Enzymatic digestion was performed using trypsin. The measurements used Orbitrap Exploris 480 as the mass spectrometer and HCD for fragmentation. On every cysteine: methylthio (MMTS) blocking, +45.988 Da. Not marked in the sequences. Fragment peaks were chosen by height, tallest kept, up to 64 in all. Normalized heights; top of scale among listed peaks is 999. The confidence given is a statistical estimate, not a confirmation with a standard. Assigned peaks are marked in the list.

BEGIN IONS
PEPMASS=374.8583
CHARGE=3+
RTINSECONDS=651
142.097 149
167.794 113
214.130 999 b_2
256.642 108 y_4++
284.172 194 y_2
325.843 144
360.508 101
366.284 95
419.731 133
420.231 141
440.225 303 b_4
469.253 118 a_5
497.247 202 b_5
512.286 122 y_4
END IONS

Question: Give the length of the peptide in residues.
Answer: 10 residues in total.

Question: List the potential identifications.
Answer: RGPEGNDIHK
Conf.: secure
Lower-ranked matches: none close

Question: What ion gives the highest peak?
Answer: What appears at m/z 214.130 is b_2, namely the first 2 residues (RG), charge 1+.

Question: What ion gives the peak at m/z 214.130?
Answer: At m/z 214.130: b_2, corresponding to the first 2 residues (RG), charge 1+.